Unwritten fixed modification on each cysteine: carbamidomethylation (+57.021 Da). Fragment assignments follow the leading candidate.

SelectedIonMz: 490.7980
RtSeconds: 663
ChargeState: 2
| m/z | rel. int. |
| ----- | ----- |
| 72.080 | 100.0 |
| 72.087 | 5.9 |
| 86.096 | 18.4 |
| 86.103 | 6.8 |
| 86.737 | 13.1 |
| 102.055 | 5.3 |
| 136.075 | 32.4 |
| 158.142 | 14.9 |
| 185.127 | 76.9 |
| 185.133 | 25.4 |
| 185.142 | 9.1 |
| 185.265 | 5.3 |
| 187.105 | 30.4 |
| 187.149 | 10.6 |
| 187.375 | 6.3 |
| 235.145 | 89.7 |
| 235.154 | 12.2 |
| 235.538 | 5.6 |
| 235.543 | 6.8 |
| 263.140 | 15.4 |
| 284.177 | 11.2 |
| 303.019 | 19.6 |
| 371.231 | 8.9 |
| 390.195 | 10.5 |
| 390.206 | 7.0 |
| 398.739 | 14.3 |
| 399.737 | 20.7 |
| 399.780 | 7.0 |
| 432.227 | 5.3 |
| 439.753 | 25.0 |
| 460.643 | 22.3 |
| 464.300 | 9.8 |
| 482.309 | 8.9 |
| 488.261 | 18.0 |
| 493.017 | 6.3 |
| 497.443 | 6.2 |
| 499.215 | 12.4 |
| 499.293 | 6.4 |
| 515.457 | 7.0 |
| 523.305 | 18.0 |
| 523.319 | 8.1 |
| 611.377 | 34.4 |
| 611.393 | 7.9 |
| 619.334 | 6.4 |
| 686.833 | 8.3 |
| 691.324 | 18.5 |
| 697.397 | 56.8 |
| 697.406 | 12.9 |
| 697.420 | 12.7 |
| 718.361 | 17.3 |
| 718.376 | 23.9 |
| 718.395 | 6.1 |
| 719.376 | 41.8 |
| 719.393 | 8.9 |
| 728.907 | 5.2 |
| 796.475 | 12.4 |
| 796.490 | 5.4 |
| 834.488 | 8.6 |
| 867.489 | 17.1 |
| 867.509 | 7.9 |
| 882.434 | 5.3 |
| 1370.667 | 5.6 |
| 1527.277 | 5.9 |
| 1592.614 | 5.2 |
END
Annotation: 284.177 [y2+], 482.309 [y4+], 697.397 [y6+], 796.475 [y7+], 398.739 [y7++], 867.509 [y8+], 185.127 [b2+], 371.231 [b4+], 499.293 [b5+], 697.420 [b7+], 834.488 [b8+], 464.300 [y4-H2O+], 72.080 [Imm-V], 86.096 [Imm-L/I]
Best match: LAVSQVVHK (99%)
Chemical formula: C44H77N13O12; Monoisotopic mass: 979.5815 Da; Precursor error: -0.0 ppm; Explained intensity: 33%; Termini: one end was not made by the enzyme; Order taken from the database: none

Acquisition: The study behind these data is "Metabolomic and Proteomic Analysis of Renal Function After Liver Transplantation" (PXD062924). The sample originates from Homo sapiens. Sample details: run type: pooled QC; method: iterative MS/MS, 4 µl injection, HSA/immunoglobulin depleted. Enzyme used for proteolysis: trypsin. Fragmentation | CID.